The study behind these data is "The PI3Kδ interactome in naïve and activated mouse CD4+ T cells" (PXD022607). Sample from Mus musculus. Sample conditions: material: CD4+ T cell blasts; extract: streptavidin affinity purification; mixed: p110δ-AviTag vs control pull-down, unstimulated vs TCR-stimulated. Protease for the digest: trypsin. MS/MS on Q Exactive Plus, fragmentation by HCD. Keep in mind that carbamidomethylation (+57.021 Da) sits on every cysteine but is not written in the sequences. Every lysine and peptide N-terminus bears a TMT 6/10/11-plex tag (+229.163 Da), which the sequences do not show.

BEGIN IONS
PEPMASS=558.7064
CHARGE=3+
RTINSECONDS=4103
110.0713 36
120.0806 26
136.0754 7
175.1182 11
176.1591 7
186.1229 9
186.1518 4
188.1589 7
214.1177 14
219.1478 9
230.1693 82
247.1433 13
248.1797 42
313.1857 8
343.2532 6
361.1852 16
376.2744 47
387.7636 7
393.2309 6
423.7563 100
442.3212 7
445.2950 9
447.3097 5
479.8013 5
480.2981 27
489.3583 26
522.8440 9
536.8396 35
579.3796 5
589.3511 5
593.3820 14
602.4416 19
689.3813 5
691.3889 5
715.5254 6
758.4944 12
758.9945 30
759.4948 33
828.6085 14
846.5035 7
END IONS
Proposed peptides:
  SKGDLLLLK (0.99)
Modifications: only the fixed ones
Molecular formula: C69[13C]12H143N14[15N]3O19
Theoretical neutral mass: 1673.1060 Da
Intensity explained: 51%
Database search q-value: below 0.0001
Neutral mass: 1673.097 Da
Annotated peaks: 423.7563 [b4++], 230.1693 [cleaved tag], 376.2744 [y1], 536.8396 [b6++], 480.2981 [b5++], 489.3583 [y2], 602.4416 [y3], 828.6085 [y5], 593.3820 [b7++], 846.5035 [b4], 715.5254 [y4]